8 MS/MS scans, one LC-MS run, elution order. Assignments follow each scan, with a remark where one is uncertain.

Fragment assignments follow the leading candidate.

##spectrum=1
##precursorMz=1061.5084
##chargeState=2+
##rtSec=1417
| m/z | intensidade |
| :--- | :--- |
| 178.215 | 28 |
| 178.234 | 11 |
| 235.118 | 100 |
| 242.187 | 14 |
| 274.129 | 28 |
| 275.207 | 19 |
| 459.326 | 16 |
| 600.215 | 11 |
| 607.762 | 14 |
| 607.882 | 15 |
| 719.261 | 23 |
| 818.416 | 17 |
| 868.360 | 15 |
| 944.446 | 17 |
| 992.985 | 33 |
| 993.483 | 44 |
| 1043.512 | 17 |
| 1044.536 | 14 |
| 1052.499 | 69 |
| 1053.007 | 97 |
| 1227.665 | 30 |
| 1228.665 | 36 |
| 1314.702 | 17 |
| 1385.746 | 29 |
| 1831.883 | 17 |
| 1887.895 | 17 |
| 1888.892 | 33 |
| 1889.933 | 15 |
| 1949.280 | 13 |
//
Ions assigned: 275.207 is y2 | 459.326 is y4 | 1227.665 is y14 | 1314.702 is y15 | 1385.746 is y16 | 1887.895 is y22 | 944.446 is y22++ | 992.985 is y23++ | 235.118 is b2 | 274.129 is b3-H2O | 719.261 is b8-H2O | 1052.499 is precursor-H2O++ | 1053.007 is precursor-NH3++ | 242.187 is internal LK | 993.483 is y23++ isotope | 1228.665 is y14 isotope | 1888.892 is y22 isotope
Call: HPGGGESDASPEAGSGGGGVALKK, very likely
Modifications: none; Calculated monoisotopic mass: 2121.0087 Da; Neutral mass: 2121.002 Da; Stretches of unproven order: G3-D8, P11-V20, A21-L22

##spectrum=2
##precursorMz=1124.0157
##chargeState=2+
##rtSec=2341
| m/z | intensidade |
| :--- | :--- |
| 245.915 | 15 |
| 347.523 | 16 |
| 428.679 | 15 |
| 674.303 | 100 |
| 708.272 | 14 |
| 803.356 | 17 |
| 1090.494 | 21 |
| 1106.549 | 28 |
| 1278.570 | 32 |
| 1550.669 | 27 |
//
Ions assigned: 674.303 is y5 | 803.356 is y6 | 1090.494 is y9 | 1278.570 is y11 | 1550.669 is y14
Call: AIEGPQTNSASTSSLEPC(+57.02)NQR, very likely
Modifications: carbamidomethylation on C18; Calculated monoisotopic mass: 2246.0233 Da; Neutral mass: 2246.017 Da; Stretches of unproven order: A1-T7, N8-A10, S11-T12, S13-L15, P17-R21

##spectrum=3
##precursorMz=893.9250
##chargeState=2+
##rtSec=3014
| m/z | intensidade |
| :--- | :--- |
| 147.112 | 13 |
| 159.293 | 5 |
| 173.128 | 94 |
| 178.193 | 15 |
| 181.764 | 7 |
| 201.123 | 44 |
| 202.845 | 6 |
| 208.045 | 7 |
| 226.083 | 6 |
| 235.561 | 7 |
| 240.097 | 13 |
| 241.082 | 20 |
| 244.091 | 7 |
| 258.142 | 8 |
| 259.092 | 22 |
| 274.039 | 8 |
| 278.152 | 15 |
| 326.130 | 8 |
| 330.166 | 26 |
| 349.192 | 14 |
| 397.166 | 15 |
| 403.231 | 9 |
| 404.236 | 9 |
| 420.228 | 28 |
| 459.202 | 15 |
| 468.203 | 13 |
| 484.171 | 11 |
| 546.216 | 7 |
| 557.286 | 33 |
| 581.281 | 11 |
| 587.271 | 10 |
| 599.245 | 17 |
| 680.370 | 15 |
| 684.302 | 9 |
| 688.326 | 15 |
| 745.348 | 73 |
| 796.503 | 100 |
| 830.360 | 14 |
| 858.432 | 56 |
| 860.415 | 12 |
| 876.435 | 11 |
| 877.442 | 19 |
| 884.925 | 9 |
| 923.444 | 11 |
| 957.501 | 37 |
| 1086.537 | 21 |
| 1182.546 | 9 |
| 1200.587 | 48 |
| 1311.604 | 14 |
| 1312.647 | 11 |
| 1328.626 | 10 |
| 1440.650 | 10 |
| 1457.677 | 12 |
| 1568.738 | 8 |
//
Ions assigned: 147.112 is y1 | 278.152 is y2 | 349.192 is y3 | 420.228 is y4 | 557.286 is y5 | 688.326 is y6 | 745.348 is y7 | 858.432 is y8 | 957.501 is y9 | 1086.537 is y10 | 1200.587 is y11 | 1328.626 is y12 | 1457.677 is y13 | 201.123 is b2 | 330.166 is b3 | 459.202 is b4 | 587.271 is b5 | 830.360 is b7 | 1311.604 is y12-NH3 | 1440.650 is y13-NH3 | 1568.738 is y14-H2O | 173.128 is a2 | 884.925 is precursor-H2O++ | 226.083 is internal NE-H2O | 241.082 is internal EE-H2O | 244.091 is internal NE | 259.092 is internal EE | 326.130 is internal GMH | 397.166 is internal GMHA
Call: SLEEQNEVIGMHAAMK, near certain
Modifications: none; Calculated monoisotopic mass: 1785.8390 Da; Neutral mass: 1785.835 Da; Stretches of unproven order: S1-L2

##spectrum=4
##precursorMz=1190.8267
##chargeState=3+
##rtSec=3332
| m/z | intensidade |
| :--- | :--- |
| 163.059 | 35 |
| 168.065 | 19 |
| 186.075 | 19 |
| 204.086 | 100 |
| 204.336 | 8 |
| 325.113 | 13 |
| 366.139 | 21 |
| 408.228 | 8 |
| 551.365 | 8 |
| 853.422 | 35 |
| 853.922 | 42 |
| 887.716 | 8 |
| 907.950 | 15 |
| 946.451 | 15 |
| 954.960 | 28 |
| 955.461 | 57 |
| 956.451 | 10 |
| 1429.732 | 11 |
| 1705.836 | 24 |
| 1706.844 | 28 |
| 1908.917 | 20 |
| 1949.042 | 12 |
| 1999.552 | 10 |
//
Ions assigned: 1705.836 is y16 | 853.422 is y16++ | 853.922 is y16++ isotope | 1706.844 is y16 isotope
Call: EQESDEEEEEEEEDEPSGATTRSTTRSEAQR, toss-up
Neutral mass: 3569.458 Da

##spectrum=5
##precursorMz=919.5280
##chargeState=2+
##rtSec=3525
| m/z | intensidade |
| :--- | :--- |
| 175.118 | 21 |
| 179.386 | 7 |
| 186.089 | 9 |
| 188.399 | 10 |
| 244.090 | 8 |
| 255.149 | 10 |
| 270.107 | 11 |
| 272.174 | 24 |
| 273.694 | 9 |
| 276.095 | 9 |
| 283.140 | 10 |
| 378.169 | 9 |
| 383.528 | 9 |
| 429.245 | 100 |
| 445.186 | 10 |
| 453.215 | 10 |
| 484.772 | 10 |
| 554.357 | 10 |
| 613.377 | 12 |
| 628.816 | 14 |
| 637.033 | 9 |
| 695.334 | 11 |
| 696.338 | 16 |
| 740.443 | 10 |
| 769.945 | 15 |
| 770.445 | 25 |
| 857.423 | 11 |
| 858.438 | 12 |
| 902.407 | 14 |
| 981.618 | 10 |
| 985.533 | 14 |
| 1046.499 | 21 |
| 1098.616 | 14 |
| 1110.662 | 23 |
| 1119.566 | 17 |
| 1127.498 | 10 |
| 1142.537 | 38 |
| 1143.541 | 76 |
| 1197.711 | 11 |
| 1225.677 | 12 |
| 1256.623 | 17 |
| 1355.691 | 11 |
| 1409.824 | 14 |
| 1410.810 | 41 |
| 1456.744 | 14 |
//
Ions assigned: 429.245 is y4 | 613.377 is y6 | 857.423 is y8 | 985.533 is y9 | 1098.616 is y10 | 1410.810 is y14 | 769.945 is y15++ | 740.443 is b7 | 981.618 is b9 | 1110.662 is b10 | 1225.677 is b11 | 1409.824 is b13 | 272.174 is a2 | 283.140 is internal PGQ | 770.445 is y15++ isotope
Call: WLKGGVVLKEDALPGQK, near certain
Modifications: none; Calculated monoisotopic mass: 1837.0462 Da; Neutral mass: 1837.041 Da; Stretches of unproven order: W1-L2, G4-V7, A12-L13, P14-K17

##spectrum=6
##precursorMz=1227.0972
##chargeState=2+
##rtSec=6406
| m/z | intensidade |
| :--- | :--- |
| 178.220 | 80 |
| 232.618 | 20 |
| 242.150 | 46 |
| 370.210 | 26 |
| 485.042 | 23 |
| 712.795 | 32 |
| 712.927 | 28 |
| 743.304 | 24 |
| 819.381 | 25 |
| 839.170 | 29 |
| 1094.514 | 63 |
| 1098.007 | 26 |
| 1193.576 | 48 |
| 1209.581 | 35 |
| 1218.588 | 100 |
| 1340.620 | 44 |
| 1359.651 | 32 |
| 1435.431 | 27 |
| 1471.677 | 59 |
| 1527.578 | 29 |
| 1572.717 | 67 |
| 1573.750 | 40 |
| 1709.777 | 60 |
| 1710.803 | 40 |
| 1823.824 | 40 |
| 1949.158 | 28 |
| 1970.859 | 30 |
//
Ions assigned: 1094.514 is y8 | 1193.576 is y9 | 1340.620 is y10 | 1471.677 is y11 | 1572.717 is y12 | 1709.777 is y13 | 1823.824 is y14 | 1970.859 is y15 | 242.150 is b2 | 370.210 is b3 | 1098.007 is y17-NH3++ | 1218.588 is precursor-NH3++
Call: LQQLFNHTMFVLEQEEYQR, very likely
Modifications: none; Calculated monoisotopic mass: 2452.1845 Da; Neutral mass: 2452.180 Da; Stretches of unproven order: L1-Q2, L12-R19

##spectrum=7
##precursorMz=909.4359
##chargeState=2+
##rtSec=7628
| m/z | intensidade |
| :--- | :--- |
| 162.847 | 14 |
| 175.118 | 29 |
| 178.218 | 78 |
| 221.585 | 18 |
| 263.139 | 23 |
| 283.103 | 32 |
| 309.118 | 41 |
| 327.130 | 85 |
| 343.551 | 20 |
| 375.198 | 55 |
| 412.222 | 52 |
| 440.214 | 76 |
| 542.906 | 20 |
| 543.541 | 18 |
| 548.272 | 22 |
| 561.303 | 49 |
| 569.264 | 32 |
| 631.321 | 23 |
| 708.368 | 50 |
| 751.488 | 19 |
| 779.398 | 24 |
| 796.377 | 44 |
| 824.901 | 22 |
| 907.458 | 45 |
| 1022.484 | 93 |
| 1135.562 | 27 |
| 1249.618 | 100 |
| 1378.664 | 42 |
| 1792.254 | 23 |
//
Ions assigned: 175.118 is y1 | 375.198 is y3 | 561.303 is y5 | 708.368 is y6 | 779.398 is y7 | 907.458 is y8 | 1022.484 is y9 | 1135.562 is y10 | 1249.618 is y11 | 1378.664 is y12 | 327.130 is b3 | 440.214 is b4 | 569.264 is b5 | 796.377 is b7 | 309.118 is b3-H2O | 412.222 is a4
Call: (-17.03)-QTNLENLDQAFSVAER, near certain
Modifications: cyclisation to pyroglutamate on the N-terminus; Calculated monoisotopic mass: 1816.8592 Da; Neutral mass: 1816.857 Da; Stretches of unproven order: Q1-N3, S12-V13, A14-E15

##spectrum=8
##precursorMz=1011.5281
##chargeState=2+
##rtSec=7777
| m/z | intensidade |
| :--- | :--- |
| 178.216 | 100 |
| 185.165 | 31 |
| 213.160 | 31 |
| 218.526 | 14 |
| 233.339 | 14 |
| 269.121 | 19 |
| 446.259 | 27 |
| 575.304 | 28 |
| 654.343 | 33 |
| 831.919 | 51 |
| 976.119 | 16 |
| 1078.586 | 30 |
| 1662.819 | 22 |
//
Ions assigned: 446.259 is y4 | 575.304 is y5 | 1078.586 is y9 | 654.343 is y11++ | 1662.819 is y15 | 831.919 is y15++ | 213.160 is b2 | 185.165 is a2
Call: VLFPGNSTQYNILEGLEK, very likely
Modifications: none; Calculated monoisotopic mass: 2021.0470 Da; Neutral mass: 2021.042 Da; Stretches of unproven order: V1-L2, P4-S7, T8-Q9, Y10-L13, G15-K18

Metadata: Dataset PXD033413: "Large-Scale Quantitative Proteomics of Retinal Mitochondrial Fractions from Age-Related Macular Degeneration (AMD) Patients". The sample was prepared from Homo sapiens. Recorded for this sample: material: retinal pigment epithelium, organelle-enriched fraction; clinical group: no AMD (Minnesota Grading System stage 1). For digestion, trypsin was used. Source instrument: Orbitrap Fusion Lumos.